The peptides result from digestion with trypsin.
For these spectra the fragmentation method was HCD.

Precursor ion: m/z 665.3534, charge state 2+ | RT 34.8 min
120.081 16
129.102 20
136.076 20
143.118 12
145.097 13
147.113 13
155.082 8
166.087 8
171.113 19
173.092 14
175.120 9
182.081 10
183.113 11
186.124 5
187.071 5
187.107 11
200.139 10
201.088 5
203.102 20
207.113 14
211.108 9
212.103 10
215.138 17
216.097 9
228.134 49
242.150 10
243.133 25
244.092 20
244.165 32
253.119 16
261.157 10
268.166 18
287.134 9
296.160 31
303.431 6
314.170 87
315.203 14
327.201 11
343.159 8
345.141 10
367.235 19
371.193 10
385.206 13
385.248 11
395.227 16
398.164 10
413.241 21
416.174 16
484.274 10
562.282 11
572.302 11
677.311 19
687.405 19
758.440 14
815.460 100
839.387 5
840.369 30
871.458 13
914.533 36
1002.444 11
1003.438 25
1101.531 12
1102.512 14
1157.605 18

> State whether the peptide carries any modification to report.
No modification to report.

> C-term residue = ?
It is lysine (K).

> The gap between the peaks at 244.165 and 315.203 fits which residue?
Gap of 71.038 observed, consistent with residue mass 71.037 for alanine (A).

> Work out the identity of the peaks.
129.102 [y1-H2O]; 145.097 [a2]; 147.113 [y1]; 155.082 [b2-H2O]; 173.092 [b2]; 212.103 [b3-H2O]; 216.097 [int TGG]; 228.134 [int VGA]; 244.092 [int GGE]; 244.165 [y2]; 287.134 [b4]; 315.203 [y3]; 343.159 [int GGEV]; 345.141 [int TGGE]; 398.164 [b5-H2O]; 416.174 [b5]; 687.405 [y7]; 758.440 [y8]; 815.460 [y9]; 914.533 [y10]; 1157.605 [y13]

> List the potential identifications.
{"ATGGEVGATSALAPK": "99%"}